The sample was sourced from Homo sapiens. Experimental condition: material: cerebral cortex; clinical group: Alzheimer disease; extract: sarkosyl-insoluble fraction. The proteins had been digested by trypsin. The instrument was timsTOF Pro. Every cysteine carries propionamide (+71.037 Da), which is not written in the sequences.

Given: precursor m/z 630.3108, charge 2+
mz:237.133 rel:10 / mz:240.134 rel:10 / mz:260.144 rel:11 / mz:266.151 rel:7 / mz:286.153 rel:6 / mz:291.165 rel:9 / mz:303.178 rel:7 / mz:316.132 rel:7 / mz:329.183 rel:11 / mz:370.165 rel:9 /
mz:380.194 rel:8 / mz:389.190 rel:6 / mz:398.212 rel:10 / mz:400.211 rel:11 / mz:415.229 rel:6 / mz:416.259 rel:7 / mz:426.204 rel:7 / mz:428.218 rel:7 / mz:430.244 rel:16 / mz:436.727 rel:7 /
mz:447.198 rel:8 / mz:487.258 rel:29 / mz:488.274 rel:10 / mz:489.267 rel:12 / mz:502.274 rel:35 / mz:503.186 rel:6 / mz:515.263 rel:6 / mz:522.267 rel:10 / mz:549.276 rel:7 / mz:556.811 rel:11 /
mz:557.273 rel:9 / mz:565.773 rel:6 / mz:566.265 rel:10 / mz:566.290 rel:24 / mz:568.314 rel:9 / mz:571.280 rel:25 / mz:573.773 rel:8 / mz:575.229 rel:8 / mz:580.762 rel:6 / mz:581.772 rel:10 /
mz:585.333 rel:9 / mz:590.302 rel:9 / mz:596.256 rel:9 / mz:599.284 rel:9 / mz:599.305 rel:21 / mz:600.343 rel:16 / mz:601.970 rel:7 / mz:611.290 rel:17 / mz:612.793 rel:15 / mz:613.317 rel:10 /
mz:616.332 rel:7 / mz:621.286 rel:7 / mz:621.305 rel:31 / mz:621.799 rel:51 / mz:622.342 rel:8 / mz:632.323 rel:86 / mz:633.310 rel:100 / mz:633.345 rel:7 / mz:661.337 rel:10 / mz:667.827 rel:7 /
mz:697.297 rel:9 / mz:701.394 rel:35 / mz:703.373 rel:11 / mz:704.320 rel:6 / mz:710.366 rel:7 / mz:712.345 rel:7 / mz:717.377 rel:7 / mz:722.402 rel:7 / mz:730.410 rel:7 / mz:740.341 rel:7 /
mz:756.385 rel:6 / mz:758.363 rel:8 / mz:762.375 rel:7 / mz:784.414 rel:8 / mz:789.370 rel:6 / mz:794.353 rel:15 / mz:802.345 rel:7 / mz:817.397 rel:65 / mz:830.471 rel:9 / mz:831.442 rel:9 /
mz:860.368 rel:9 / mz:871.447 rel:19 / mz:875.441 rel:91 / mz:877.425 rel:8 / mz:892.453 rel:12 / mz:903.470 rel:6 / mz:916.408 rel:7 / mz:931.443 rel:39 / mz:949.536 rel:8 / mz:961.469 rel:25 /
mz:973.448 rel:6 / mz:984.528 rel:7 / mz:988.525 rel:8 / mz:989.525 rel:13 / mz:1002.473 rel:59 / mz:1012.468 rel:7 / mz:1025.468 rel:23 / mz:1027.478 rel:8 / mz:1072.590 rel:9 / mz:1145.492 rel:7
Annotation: {"240.134": "b2-H2O", "286.153": "y2-NH3", "303.178": "y2", "329.183": "b3", "426.204": "b4-NH3", "502.274": "y4", "557.273": "y9-NH3^2+", "611.290": "b5-H2O", "621.305": "parent-H2O^2+", "621.799": "parent-NH3^2+", "740.341": "b6-H2O", "817.397": "y6", "931.443": "y7", "1002.473": "y8"}
Top candidate: EKANWEAQQR, high, 99%
Share of listed intensity explained: 24%; Backbone bonds with an ion: 5 of 9; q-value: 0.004; Source protein: Septin-7 (SEPTIN7, Q16181); Species: Homo sapiens; Measured neutral mass: 1258.607 Da; Specificity: one end was not made by the enzyme; Stretches of unproven order: E1-K2, W5-E6, A7-Q8, Q9-R10